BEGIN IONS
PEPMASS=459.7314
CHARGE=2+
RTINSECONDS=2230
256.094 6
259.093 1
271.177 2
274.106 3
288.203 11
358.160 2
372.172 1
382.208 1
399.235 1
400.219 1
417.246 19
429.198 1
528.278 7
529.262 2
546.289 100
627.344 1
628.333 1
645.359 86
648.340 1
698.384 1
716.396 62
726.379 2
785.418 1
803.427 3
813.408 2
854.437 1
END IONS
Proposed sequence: DSAVEELR
Confidence in the match: near certain
Modifications: none; Monoisotopic mass: 917.4454 Da; Precursor error: +3.1 ppm; Bond coverage: 6 of 7; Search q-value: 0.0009; Peptide ends: one end was not made by the enzyme; Residues whose order the peaks leave open: L7-R8
Fragment annotation:
ion	m/z
y2	288.203
y3	417.246
y4	546.289
y5	645.359
y6	716.396
y7	803.427
b3	274.106
y2-NH3	271.177
y3-H2O	399.235
y3-NH3	400.219
y4-H2O	528.278
y4-NH3	529.262
y5-H2O	627.344
y5-NH3	628.333
y6-H2O	698.384
y7-H2O	785.418
b3-H2O	256.094
int(EE)	259.093
int(VEE)	358.160
int(AVEE)	429.198

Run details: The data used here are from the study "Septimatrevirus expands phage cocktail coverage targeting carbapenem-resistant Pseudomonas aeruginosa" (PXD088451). The protease here was trypsin. Data were collected on timsTOF HT.